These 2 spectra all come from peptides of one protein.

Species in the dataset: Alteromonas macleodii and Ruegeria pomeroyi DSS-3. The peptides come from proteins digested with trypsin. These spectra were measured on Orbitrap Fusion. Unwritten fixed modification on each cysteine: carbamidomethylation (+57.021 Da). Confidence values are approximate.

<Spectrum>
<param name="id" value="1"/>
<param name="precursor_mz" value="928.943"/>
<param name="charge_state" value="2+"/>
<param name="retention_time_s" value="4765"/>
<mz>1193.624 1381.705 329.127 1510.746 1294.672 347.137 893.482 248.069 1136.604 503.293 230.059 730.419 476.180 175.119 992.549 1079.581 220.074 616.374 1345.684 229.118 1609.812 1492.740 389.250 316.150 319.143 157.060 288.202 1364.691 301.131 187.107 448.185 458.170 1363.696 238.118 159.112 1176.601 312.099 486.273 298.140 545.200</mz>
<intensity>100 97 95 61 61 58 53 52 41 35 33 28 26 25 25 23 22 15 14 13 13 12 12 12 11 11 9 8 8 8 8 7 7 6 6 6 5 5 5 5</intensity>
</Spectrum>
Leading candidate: CSVESTGGSVYNINTIR
Probability correct: 99%
Peak labels: {"1193.624": "y(11)", "1381.705": "y(13)", "329.127": "b(3)-H2O", "1510.746": "y(14)", "1294.672": "y(12)", "347.137": "b(3)", "893.482": "y(7)", "248.069": "b(2)", "1136.604": "y(10)", "503.293": "y(4)", "230.059": "b(2)-H2O", "730.419": "y(6)", "476.180": "b(4)", "175.119": "y(1)", "992.549": "y(8)", "1079.581": "y(9)", "220.074": "a(2)", "616.374": "y(5)", "229.118": "int VE", "1609.812": "y(15)", "1492.740": "y(14)-H2O", "389.250": "y(3)", "316.150": "int SVE", "319.143": "a(3)", "288.202": "y(2)", "1364.691": "y(13)-H2O M+1", "187.107": "int SV", "448.185": "a(4)", "458.170": "b(4)-H2O", "1363.696": "y(13)-H2O", "159.112": "int SV-CO", "1176.601": "y(11)-NH3", "298.140": "int SVE-H2O", "545.200": "b(5)-H2O"}

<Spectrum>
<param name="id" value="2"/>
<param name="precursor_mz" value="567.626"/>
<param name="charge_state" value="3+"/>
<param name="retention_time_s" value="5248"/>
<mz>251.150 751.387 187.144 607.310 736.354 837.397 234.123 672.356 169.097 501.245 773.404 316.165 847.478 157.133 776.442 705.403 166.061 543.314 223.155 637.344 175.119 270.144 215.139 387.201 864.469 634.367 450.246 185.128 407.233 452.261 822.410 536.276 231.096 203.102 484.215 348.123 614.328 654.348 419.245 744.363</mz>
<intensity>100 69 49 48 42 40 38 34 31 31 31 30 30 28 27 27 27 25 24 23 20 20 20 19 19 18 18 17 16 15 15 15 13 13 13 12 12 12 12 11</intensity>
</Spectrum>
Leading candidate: LHPAFANLTEAEM(ox)IK
Probability correct: 99%
Peak labels: {"251.150": "b(2)", "751.387": "b(7)", "607.310": "y(5)", "736.354": "y(6)", "837.397": "y(7)", "672.356": "y(6)-CH4SO", "501.245": "int PAFAN", "773.404": "y(7)-CH4SO", "316.165": "int PAF", "543.314": "y(5)-CH4SO", "223.155": "a(2)", "637.344": "b(6)", "387.201": "int PAFA", "864.469": "b(8)", "407.233": "y(3)", "536.276": "y(4)", "348.123": "int AEM(ox)", "614.328": "int PAFANL", "419.245": "b(4)"}

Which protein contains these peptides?
TRAP transporter solute receptor, TAXI family (SPO2187, Q5LRE3, Ruegeria pomeroyi).

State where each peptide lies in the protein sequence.
CSVESTGGSVYNINTIR (72-88), LHPAFANLTEAEMIK (297-311).

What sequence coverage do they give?
Coverage by residue: 32 of 333 (10%).